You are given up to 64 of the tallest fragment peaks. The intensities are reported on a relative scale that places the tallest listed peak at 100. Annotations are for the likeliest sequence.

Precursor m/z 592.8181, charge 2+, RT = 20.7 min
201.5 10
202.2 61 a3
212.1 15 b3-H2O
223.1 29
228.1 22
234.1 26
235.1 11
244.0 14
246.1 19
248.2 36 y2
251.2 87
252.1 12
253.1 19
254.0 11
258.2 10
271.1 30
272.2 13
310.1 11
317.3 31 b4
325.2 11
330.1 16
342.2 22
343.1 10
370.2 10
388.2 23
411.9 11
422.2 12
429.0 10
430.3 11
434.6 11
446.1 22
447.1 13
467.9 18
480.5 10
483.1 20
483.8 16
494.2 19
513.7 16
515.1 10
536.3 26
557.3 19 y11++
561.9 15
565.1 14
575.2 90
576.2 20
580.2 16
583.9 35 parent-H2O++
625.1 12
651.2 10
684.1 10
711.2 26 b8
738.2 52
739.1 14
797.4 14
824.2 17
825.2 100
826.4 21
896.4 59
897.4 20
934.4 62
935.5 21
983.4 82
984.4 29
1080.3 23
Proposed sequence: ASASHDAAIITK
Probability: 0.90
Molecular formula: C50H85N15O18 | Precursor error: +1.6 ppm | Matched intensity: 14% | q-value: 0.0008 | Order taken from the database: S2-S4, H5-A8, T11-K12

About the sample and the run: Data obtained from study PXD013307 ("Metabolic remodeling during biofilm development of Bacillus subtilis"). organism=Bacillus subtilis subsp. subtilis NCIB 3610 = ATCC 6051 = DSM 10. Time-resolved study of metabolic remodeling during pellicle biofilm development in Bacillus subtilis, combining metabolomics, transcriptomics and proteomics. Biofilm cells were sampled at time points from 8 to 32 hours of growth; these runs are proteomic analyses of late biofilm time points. The sample: strain: NCIB 3610; material: pellicle biofilm cells; time: 28 h. The sample was digested using trypsin. Fragmented using HCD. Fragment masses are of low resolution, good to about 0.5 m/z.